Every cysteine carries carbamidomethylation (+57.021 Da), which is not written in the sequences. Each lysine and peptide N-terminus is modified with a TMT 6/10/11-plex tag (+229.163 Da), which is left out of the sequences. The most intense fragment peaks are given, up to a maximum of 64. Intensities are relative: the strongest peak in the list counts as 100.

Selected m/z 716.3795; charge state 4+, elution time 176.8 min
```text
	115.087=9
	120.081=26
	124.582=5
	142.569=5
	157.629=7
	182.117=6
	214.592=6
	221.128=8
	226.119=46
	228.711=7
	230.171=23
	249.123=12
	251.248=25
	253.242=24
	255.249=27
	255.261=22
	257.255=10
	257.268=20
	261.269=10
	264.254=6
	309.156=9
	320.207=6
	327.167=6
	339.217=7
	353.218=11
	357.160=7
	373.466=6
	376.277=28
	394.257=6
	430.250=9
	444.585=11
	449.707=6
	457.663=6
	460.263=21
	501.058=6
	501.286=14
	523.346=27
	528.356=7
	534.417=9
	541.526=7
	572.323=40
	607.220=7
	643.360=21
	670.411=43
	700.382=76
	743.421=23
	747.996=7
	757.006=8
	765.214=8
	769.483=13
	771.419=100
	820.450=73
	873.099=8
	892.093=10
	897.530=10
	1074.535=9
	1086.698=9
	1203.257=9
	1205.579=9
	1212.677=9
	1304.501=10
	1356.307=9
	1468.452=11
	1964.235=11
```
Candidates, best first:
- AEAAAGAPQMSFTFASPTQVFFK 99%
PTMs: only the fixed ones
Calculated monoisotopic mass: 2861.4828 Da
Precursor mass error: +2.1 ppm
Share of listed intensity explained: 49%
Cleavages seen: 10 of 22
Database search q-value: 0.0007
Source protein: ATP synthase F(1) complex subunit delta, mitochondrial (A0A3Q2E3D0)
Taxon: Cyprinodon variegatus
Precursor neutral mass: 2861.489 Da
Cleavage: one end was not made by the enzyme
Ion assignments: 120.081 = imm F, 226.119 = internal-GAP, 230.171 = tag ion, 309.156 = internal-PTQ-H2O, 327.167 = internal-PTQ, 357.160 = internal-PQM, 376.277 = y1, 430.250 = b2, 501.286 = b3, 523.346 = y2, 572.323 = b4, 643.360 = b5, 670.411 = y3, 700.382 = b6, 743.421 = a7, 769.483 = y4, 771.419 = b7

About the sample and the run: Source organism: Cyprinodon variegatus. The proteins were cleaved with trypsin. What were the spectra measured on? LTQ Orbitrap Elite.